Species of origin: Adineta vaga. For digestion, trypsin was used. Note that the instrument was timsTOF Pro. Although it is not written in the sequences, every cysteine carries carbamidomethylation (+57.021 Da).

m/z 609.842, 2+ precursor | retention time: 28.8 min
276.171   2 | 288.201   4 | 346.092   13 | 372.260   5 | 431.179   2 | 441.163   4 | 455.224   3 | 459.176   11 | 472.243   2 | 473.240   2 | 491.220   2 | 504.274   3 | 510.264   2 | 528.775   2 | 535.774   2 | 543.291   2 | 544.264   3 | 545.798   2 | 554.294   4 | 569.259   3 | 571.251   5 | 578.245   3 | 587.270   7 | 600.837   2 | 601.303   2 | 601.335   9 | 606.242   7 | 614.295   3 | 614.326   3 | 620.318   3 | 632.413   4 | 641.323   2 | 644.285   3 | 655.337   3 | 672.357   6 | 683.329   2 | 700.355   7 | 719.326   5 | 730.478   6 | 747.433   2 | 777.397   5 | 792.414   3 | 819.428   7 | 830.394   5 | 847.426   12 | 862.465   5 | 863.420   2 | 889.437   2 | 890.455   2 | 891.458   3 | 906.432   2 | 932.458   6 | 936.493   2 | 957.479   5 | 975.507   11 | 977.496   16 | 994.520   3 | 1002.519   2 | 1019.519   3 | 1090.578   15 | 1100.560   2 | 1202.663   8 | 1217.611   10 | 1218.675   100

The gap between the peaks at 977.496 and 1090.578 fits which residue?
The gap amounts to 113.082; the matching residue is leucine or isoleucine (L/I) at residue mass 113.084.

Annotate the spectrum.
372.26: y3
632.41: y5
747.43: y6
862.47: y7
977.50: y8
1090.58: y9
545.80: y9^2+
472.24: b4
587.27: b5
700.36: b6
847.43: b7
975.51: b8
569.26: b5-H2O
683.33: b6-NH3
830.39: b7-NH3
672.36: a6
819.43: a7
600.84: precursor-H2O^2+
601.34: precursor-NH3^2+
1218.68: precursor
459.18: int. LDDD

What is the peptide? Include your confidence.
KLDDDLFKPK
Confidence: 99%

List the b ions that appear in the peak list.
b4, b5, b6, b7 and b8.

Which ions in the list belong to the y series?
y3, y5, y6, y7, y8 and y9.

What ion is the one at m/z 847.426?
What appears at m/z 847.426 is b7, namely the first 7 residues (KLDDDLF), charge 1+.